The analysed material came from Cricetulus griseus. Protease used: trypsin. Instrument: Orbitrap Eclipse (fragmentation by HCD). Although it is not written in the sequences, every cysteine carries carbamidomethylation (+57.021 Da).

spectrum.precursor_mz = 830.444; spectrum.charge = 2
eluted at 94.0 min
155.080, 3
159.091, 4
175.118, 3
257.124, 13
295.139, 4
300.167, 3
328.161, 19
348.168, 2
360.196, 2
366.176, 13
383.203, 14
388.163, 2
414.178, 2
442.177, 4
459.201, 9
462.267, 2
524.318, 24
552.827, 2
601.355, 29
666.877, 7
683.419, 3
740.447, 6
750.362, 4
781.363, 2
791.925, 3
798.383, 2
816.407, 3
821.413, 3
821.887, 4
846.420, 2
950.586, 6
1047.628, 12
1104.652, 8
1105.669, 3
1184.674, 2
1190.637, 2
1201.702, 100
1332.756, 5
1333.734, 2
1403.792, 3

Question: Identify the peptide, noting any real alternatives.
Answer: AGQAMPGPPLGPILGQR (confidence 0.90)

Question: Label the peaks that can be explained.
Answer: 175.118 -> y1; 360.196 -> y3; 683.419 -> y6; 740.447 -> y7; 950.586 -> y9; 1047.628 -> y10; 524.318 -> y10^2; 1104.652 -> y11; 552.827 -> y11^2; 1201.702 -> y12; 601.355 -> y12^2; 1332.756 -> y13; 666.877 -> y13^2; 1403.792 -> y14; 257.124 -> b3; 328.161 -> b4; 459.201 -> b5; 1184.674 -> y12-NH3; 442.177 -> b5-NH3; 300.167 -> a4; 155.080 -> internal PG; 388.163 -> internal GQAM; 462.267 -> internal PGPPL

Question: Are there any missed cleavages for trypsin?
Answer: None present.

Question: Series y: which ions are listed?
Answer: y1, y3, y6, y7, y9, y10, y11, y12, y13 and y14.